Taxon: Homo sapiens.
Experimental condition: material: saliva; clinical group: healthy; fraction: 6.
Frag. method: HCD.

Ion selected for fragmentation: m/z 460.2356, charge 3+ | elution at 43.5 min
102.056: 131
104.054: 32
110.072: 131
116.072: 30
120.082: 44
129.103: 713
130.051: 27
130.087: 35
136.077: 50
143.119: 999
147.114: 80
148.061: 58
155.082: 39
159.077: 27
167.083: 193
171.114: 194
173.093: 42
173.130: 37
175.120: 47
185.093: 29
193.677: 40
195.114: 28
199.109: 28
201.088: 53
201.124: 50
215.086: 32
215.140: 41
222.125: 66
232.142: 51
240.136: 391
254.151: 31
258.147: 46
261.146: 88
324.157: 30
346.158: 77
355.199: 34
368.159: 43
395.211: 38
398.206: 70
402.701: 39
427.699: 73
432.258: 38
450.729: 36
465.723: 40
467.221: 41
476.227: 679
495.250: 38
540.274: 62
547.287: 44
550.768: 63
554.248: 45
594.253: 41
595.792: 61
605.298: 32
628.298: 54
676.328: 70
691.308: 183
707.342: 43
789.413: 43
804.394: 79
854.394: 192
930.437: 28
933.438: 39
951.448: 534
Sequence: AVEKPPQ[Deamidated]TEHIE
How sure: almost certain, 99%
Alternative assignments: none
Formula: C60H95N15O22; Monoisotopic mass: 1377.6776 Da; Precursor error: +5.3 ppm; Matched intensity: 64%; Bonds covered: 8 of 11; Protein match: Liver carboxylesterase 1 (CES1, P23141); Position in protein: 555-566; Stretches of unproven order: A1-V2, P6-Q7, T8-E9
Fragment annotation: {"y1 +E": 148.061, "y2 +I": 261.146, "y3 +H": 398.206, "y5 +TE": 628.298, "y7 +PQ[Deamidated]": 854.394, "y7^2": 427.699, "y8 +P": 951.448, "y8^2": 476.227, "y9^2 +K": 540.274, "b2 +AV": 171.114, "y1-H2O": 130.051, "y8-H2O": 933.438, "y8-H2O^2": 467.221, "y10-H2O^2": 595.792, "b5-H2O^2": 254.151, "a2": 143.119, "internal PP": 195.114, "internal EK-H2O": 240.136, "internal EK": 258.147, "internal PPQ[Deamidated]": 324.157, "internal EKP": 355.199, "internal TEH": 368.159, "internal PPQ[Deamidated]TE": 554.248, "internal PQ[Deamidated]TEH": 594.253, "internal PPQ[Deamidated]TEH": 691.308, "internal PQ[Deamidated]TEHI": 707.342, "immonium E": 102.056, "immonium H": 110.072}